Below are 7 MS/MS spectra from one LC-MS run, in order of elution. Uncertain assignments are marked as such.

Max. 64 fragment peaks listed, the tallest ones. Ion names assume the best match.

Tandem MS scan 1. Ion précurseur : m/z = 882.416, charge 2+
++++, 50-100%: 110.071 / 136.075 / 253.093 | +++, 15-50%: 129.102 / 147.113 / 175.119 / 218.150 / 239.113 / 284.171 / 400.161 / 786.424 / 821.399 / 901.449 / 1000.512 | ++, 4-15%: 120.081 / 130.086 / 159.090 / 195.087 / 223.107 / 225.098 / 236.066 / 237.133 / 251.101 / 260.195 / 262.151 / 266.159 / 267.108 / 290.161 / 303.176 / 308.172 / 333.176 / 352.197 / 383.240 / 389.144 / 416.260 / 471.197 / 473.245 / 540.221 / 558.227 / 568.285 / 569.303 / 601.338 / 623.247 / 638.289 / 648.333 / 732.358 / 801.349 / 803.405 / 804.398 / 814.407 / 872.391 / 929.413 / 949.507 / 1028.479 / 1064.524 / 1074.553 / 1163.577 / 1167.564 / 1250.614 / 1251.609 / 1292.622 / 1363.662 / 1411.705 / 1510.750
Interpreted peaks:
m/z 110.071: imm. H
m/z 120.081: imm. F
m/z 129.102: y(1)-H2O+
m/z 130.086: y(1)-NH3+
m/z 136.075: imm. Y
m/z 147.113: y(1)+
m/z 225.098: a(2)+
m/z 237.133: internal-VH
m/z 253.093: b(2)+
m/z 266.159: y(2)-H2O+
m/z 284.171: y(2)+
m/z 383.240: y(3)+
m/z 400.161: b(3)+
m/z 471.197: b(4)+
m/z 540.221: b(5)-H2O+
m/z 558.227: b(5)+
m/z 569.303: y(5)+
m/z 732.358: y(6)+
m/z 803.405: y(7)+
m/z 1000.512: y(9)-NH3+
m/z 1074.553: y(10)+
m/z 1292.622: y(12)+
m/z 1363.662: y(13)+
Candidate sequences:
#1 DHFASMGTIAYADVHK via the M+1 peak (prob. 99%)
Chemical formula: C78H115N21O24S; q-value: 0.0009; Protein match: RRM domain-containing protein (PCOR1329_LOCUS31223, A0ABN9SPA7); Location: 255-270; Order taken from the database: D1-H2, G7-I9, A12-D13

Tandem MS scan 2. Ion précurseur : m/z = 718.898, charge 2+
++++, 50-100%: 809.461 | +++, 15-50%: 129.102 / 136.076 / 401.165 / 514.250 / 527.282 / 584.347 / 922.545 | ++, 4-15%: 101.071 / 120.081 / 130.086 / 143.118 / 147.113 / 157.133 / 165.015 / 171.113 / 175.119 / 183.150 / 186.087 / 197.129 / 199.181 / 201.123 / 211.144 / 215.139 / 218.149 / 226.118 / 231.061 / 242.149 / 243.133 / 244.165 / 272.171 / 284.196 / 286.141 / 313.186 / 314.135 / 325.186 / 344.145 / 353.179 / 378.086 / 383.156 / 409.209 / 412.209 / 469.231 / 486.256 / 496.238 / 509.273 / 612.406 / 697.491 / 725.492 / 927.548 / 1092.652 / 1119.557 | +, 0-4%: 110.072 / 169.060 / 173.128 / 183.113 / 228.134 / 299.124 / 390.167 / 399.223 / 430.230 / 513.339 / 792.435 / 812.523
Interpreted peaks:
m/z 101.071: imm. Q
m/z 129.102: y(1)-H2O+
m/z 130.086: y(1)-NH3+
m/z 143.118: internal-LG-CO
m/z 147.113: y(1)+
m/z 171.113: internal-LG
m/z 183.150: internal-LP-CO
m/z 211.144: internal-LP
m/z 226.118: internal-PQ
m/z 231.061: b(2)+
m/z 244.165: y(2)+
m/z 284.196: internal-LGL
m/z 286.141: internal-DLG
m/z 344.145: b(3)+
m/z 383.156: b(4)-H2O+
m/z 399.223: internal-DLGL
m/z 401.165: b(4)+
m/z 486.256: a(5)+
m/z 496.238: b(5)-H2O+
m/z 514.250: b(5)+
m/z 584.347: y(5)+
m/z 809.461: y(7)+
m/z 922.545: y(8)+
m/z 1092.652: y(10)+
Candidate sequences:
#1 DDLGLLPQPKDPK via the M+1 peak (prob. 99%)
Chemical formula: C64H106N16O21; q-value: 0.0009; Protein match: phosphoglycerate mutase (2,3-diphosphoglycerate-dependent) (PCOR1329_LOCUS76155, A0ABN9XF13); Location: 886-898; Order taken from the database: P7-Q8, P9-D11

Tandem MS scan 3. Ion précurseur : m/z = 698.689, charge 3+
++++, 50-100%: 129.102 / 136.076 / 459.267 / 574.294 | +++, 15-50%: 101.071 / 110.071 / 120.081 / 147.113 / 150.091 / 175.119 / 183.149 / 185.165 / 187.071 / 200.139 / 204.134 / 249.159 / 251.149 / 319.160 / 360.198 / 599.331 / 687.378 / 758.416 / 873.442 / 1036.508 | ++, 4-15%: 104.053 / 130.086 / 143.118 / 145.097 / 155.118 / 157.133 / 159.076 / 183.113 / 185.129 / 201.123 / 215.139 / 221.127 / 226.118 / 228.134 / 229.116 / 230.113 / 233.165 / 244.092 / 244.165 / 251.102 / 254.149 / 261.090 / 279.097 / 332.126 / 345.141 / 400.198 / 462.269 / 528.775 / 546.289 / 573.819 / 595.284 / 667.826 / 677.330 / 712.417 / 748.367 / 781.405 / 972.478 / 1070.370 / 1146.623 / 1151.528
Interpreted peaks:
m/z 101.071: imm. Q
m/z 110.071: imm. H
m/z 136.076: imm. Y
m/z 157.133: internal-AL-CO
m/z 159.076: internal-DA-CO
m/z 175.119: y(1)+
m/z 183.113: b(2)-NH3+
m/z 185.129: internal-AL
m/z 187.071: internal-DA
m/z 200.139: b(2)+
m/z 201.123: internal-LD-CO
m/z 215.139: internal-LT
m/z 229.116: internal-LD
m/z 230.113: internal-TQ
m/z 244.092: internal-QD
m/z 251.102: internal-DY-CO
m/z 251.149: internal-HL
m/z 279.097: internal-DY
m/z 345.141: internal-TQD
m/z 360.198: y(3)+
m/z 400.198: internal-YVH
m/z 459.267: y(4)+
m/z 462.269: b(4)+
m/z 528.775: b(9)++
m/z 574.294: y(5)+
m/z 599.331: b(5)+
m/z 667.826: b(11)++
m/z 687.378: y(6)+
m/z 712.417: b(6)+
m/z 758.416: y(7)+
m/z 873.442: y(8)+
m/z 1036.508: y(9)+
m/z 1151.528: y(10)+
Candidate sequences:
#1 KAYVHLTQDYDALDVANR via the M+2 peak (prob. 99%)
Chemical formula: C92H142N26O30; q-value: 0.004; Order taken from the database: K1-A2, Y3-V4, T7-Q8, A16-N17

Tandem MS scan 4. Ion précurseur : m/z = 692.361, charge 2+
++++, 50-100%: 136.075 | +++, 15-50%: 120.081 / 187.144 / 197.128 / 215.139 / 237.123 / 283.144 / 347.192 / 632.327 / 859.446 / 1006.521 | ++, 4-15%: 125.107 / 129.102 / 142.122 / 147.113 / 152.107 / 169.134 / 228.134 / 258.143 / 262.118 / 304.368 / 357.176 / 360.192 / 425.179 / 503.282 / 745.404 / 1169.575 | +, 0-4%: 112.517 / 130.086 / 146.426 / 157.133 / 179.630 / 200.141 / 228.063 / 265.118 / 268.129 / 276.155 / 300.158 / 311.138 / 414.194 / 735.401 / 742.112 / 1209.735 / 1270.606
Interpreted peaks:
m/z 120.081: imm. F
m/z 129.102: y(1)-H2O+
m/z 130.086: y(1)-NH3+
m/z 136.075: imm. Y
m/z 147.113: y(1)+
m/z 187.144: a(2)+
m/z 197.128: b(2)-H2O+
m/z 200.141: internal-NI-CO
m/z 215.139: b(2)+
m/z 228.134: internal-NI
m/z 237.123: internal-TY-CO
m/z 258.143: y(2)-H2O+
m/z 262.118: internal-FN
m/z 265.118: internal-TY
m/z 276.155: y(2)+
m/z 283.144: internal-YF-CO
m/z 311.138: internal-YF
m/z 347.192: y(3)+
m/z 357.176: internal-E[+14.0157]AAA
m/z 360.192: b(3)-H2O+
m/z 425.179: internal-YFN
m/z 632.327: y(6)+
m/z 745.404: y(7)+
m/z 859.446: y(8)+
m/z 1006.521: y(9)+
m/z 1169.575: y(10)+
m/z 1270.606: y(11)+
Candidate sequences:
#1 LTYFNIE[+14.0157]AAAEK (prob. 35%)

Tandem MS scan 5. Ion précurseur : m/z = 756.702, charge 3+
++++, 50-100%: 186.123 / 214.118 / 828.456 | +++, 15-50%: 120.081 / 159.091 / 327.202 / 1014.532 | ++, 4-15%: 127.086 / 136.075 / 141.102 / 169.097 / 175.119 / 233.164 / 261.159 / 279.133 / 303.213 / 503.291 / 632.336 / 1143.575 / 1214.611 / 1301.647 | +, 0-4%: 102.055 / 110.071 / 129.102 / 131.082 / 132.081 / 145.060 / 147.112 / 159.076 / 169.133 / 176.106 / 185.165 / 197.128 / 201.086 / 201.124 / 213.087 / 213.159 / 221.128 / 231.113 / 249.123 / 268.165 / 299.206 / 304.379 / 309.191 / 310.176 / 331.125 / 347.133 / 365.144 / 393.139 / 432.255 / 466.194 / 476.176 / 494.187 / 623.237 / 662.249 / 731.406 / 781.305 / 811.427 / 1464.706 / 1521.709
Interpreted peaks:
m/z 102.055: imm. E
m/z 120.081: imm. F
m/z 131.082: internal-TG-CO
m/z 136.075: imm. Y
m/z 159.076: internal-TG
m/z 159.091: imm. W
m/z 169.133: internal-PV-CO
m/z 175.119: y(1)+
m/z 185.165: internal-VI-CO
m/z 186.123: a(2)+
m/z 197.128: internal-PV
m/z 201.086: internal-AE
m/z 213.159: internal-VI
m/z 214.118: b(2)+
m/z 221.128: internal-FT-CO
m/z 231.113: internal-FT-H2O
m/z 233.164: internal-IF-CO
m/z 249.123: internal-FT
m/z 261.159: internal-IF
m/z 299.206: a(3)+
m/z 303.213: y(2)+
m/z 309.191: b(3)-H2O+
m/z 310.176: b(3)-NH3+
m/z 327.202: b(3)+
m/z 331.125: internal-TGN[+0.9840]G
m/z 393.139: internal-GN[+0.9840]GY
m/z 432.255: y(3)+
m/z 503.291: y(4)+
m/z 632.336: b(6)+
m/z 731.406: y(6)+
m/z 811.427: y(7)-NH3+
m/z 828.456: y(7)+
m/z 1014.532: y(8)+
m/z 1143.575: y(9)+
m/z 1214.611: y(10)+
m/z 1301.647: y(11)+
m/z 1464.706: y(12)+
Candidate sequences:
#1 NVIFTGN[+0.9840]GYSAEWPVEAEKR (prob. 90%)
Chemical formula: C102H150N26O33; Order taken from the database: N1-V2, F4-G6, N7-G8, V15-E16

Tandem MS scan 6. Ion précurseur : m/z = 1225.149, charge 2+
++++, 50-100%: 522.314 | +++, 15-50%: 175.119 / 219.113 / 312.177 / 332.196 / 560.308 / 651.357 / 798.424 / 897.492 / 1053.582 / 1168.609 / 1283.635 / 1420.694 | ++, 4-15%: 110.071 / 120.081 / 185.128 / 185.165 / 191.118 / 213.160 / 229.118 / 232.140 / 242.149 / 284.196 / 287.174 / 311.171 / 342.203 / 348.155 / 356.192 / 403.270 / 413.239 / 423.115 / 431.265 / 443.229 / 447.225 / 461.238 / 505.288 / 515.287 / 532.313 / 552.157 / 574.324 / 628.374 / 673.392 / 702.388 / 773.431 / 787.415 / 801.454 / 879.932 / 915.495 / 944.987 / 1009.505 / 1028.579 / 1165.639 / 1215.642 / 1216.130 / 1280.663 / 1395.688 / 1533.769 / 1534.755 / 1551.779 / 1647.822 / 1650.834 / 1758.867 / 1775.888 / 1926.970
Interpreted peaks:
m/z 110.071: imm. H
m/z 120.081: imm. F
m/z 175.119: y(1)+
m/z 185.128: internal-AL
m/z 185.165: internal-LV-CO
m/z 191.118: a(2)+
m/z 213.160: internal-LV
m/z 219.113: b(2)+
m/z 229.118: internal-VE
m/z 242.149: internal-LQ
m/z 284.196: internal-ALV
m/z 312.177: y(2)+
m/z 332.196: b(3)+
m/z 342.203: internal-LVE
m/z 356.192: internal-LQN
m/z 403.270: a(4)+
m/z 413.239: internal-ALVE
m/z 431.265: b(4)+
m/z 505.288: y(4)-NH3+
m/z 522.314: y(4)+
m/z 532.313: a(5)+
m/z 560.308: b(5)+
m/z 651.357: y(5)+
m/z 673.392: b(6)+
m/z 798.424: y(6)+
m/z 801.454: b(7)+
m/z 879.932: y(15)-NH3++
m/z 897.492: y(7)+
m/z 915.495: b(8)+
m/z 944.987: y(16)++
m/z 1009.505: y(17)++
m/z 1028.579: b(9)+
m/z 1053.582: y(9)+
m/z 1165.639: b(10)+
m/z 1168.609: y(10)+
m/z 1216.130: precursor-NH3++
m/z 1280.663: b(11)+
m/z 1283.635: y(11)+
m/z 1395.688: b(12)+
m/z 1420.694: y(12)+
m/z 1533.769: y(13)+
m/z 1534.755: b(14)-NH3+
m/z 1551.779: b(14)+
m/z 1647.822: y(14)+
m/z 1650.834: b(15)+
m/z 1758.867: y(15)-NH3+
m/z 1775.888: y(15)+
m/z 1926.970: b(17)+
Candidate sequences:
#1 FALVELQNLHDDGVVFEPIHR via the M+1 peak (prob. 90%)
Chemical formula: C112H170N30O32; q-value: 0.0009; Order taken from the database: F1-A2, G13-V14, P18-I19

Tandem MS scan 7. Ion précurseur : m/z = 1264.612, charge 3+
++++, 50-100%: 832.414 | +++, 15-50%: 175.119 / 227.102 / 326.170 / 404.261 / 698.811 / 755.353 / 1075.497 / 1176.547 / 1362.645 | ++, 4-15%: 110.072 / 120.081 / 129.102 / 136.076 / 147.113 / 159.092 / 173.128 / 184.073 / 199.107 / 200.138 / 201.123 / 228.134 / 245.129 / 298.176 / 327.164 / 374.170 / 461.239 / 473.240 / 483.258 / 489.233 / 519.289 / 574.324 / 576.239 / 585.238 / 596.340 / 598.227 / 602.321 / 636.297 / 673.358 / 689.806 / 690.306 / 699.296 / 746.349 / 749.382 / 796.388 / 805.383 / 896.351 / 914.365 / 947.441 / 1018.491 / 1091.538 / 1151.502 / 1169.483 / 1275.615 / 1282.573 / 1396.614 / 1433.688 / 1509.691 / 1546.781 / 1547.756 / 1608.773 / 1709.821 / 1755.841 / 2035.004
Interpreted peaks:
m/z 110.072: imm. H
m/z 120.081: imm. F
m/z 136.076: imm. Y
m/z 173.128: internal-VT-CO
m/z 175.119: y(1)+
m/z 199.107: internal-TP
m/z 200.138: internal-LN-CO
m/z 201.123: internal-VT
m/z 227.102: internal-PE
m/z 228.134: internal-LN
m/z 245.129: internal-FP
m/z 326.170: internal-PEV
m/z 327.164: internal-AGTP
m/z 374.170: internal-FPE
m/z 404.261: y(3)+
m/z 473.240: internal-VFPE
m/z 483.258: internal-PSALN
m/z 489.233: internal-PEVY
m/z 519.289: y(4)+
m/z 576.239: b(12)-H2O++
m/z 596.340: internal-PSALNI
m/z 602.321: internal-PEVYL
m/z 673.358: internal-PEVYLA
m/z 689.806: b(14)-H2O++
m/z 690.306: b(14)-NH3++
m/z 698.811: b(14)++
m/z 746.349: b(15)-H2O++
m/z 755.353: b(15)++
m/z 832.414: y(7)+
m/z 896.351: b(9)-H2O+
m/z 914.365: b(9)+
m/z 947.441: y(8)+
m/z 1018.491: y(9)+
m/z 1075.497: y(10)+
m/z 1091.538: y(20)++
m/z 1169.483: b(12)+
m/z 1176.547: y(11)+
m/z 1275.615: y(12)+
m/z 1282.573: b(13)+
m/z 1362.645: y(13)+
m/z 1396.614: b(14)+
m/z 1433.688: y(14)+
m/z 1509.691: b(15)+
m/z 1546.781: y(15)+
m/z 1608.773: b(16)+
m/z 1709.821: y(16)+
m/z 1755.841: b(17)+
m/z 2035.004: y(19)+
Candidate sequences:
#1 EM[+15.9949]AEHAAGTPSALNIVFPEVYLASVTGADPSEDTKR via the M+2 peak (prob. 90%)
Chemical formula: C164H257N43O58S; Order taken from the database: E1-T9, P10-A12, P18-V20, P30-E32, T34-K35

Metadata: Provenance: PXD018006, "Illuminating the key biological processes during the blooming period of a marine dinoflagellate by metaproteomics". Species sampled: Prorocentrum donghaiense. Trypsin digestion, Strata-X C18 desalting, high-pH reversed-phase fractionation into 10 fractions, each analysed twice by nano-LC-MS/MS on a Q Exactive HF, data-dependent top-30 acquisition, label-free. The sample: material: cells (field phytoplankton); setting: coastal sea, dinoflagellate bloom area; extract: tryptic peptides, high-pH reversed-phase fraction. Digested with trypsin. Acquired on Q Exactive HF with HCD.